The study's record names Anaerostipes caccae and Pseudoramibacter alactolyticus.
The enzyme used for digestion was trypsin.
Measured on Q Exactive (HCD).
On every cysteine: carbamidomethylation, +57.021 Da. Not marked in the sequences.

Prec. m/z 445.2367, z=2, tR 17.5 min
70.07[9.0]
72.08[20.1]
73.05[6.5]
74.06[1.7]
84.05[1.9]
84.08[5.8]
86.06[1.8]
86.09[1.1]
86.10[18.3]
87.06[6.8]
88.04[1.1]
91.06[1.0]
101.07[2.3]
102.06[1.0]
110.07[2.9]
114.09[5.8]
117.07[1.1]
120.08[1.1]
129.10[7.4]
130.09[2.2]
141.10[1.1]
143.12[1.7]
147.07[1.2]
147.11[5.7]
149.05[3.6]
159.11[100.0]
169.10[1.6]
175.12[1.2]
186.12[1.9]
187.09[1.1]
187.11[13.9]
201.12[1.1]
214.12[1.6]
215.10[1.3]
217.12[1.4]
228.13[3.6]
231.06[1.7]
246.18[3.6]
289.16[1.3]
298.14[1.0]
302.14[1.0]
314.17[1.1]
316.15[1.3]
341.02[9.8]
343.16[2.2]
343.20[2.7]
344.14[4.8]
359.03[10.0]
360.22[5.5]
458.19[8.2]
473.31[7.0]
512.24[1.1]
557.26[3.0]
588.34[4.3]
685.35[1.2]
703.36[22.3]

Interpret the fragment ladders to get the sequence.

Given a precursor m/z of 445.2367 and a charge of 2+, the neutral mass equals 888.459 Da.

In the y series, reading runs from the C-terminus and begins at water plus a proton (19.018):
y1 147.11: +128.09 = K
y2 246.18: +99.07 = V
y3 360.22: +114.04 = N
y4 473.31: +113.09 = L/I
y5 588.34: +115.03 = D
y6 703.36: +115.02 = D
From the last y ion up to MH+: 186.11 = a gap that fits S + V (order open)

b ladder from the N-terminus, baseline proton = 1.007:
b2 187.11: +186.10 = a gap that fits S + V (order open)
b3 302.14: +115.03 = D

What the steps support is [186.10 Da]DDLNVK; they leave the rest open. Each L may be isoleucine.

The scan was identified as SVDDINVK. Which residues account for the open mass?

186.10: SV, 186.100 by calculation
The peptide's calculated mass is 888.455 Da.

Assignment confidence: secure, 99%
Labelled peaks: immonium V 72.08; immonium K-NH3 84.08; immonium L/I 86.10; immonium N 87.06; immonium D 88.04; y1-H2O 129.10; y1-NH3 130.09; y1 147.11; a2 159.11; b2-H2O 169.10; internal NV-CO 186.12; b2 187.11; internal NV 214.12; internal VD 215.10; internal IN 228.13; internal DD 231.06; y2 246.18; b3 302.14; internal DIN 343.16; y3-NH3 343.20; internal DDI 344.14; y3 360.22; internal DDIN 458.19; y4 473.31; b5-H2O 512.24; y5 588.34; y6-H2O 685.35; y6 703.36